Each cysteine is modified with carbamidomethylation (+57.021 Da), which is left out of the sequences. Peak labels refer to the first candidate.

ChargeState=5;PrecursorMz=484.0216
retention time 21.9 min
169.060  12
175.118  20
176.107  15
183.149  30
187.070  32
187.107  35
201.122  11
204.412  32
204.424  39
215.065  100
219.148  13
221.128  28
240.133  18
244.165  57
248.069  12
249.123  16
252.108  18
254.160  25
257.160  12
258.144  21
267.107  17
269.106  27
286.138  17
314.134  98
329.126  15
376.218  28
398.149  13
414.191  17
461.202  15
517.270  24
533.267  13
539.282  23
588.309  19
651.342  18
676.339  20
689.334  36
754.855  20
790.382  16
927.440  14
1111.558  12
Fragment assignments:
376.218 y3+
539.282 y4+
676.339 y5+
790.382 y6+
927.440 y7+
1111.558 y9+
689.334 y11++
754.855 y12++
215.065 b2+
314.134 b3+
461.202 b4+
257.160 y2-H2O+
258.144 y2-NH3+
187.070 a2+
286.138 a3+
187.107 int(SV)
221.128 int(FT-CO)
248.069 int(CS)
249.123 int(FT)
252.108 int(HN)
267.107 int(HE)
269.106 int(MH)
398.149 int(MHE)
Potential peptides:
1. [Acetyl]-GDVFTCSVMHEALHNHYTQK (confidence 90%)
Molecular formula: C104H154N30O33S2
Calculated monoisotopic mass: 2415.0736 Da
Precursor mass error: -0.8 ppm
Explained intensity: 62%
Backbone bonds with an ion: 11 of 19
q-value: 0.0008

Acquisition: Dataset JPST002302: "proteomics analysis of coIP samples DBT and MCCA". Material from Mus musculus was analysed. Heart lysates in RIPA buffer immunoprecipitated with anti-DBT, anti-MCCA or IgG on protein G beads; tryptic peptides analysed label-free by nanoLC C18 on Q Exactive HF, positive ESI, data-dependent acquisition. Proteolysis: trypsin. Fragmentation method: HCD.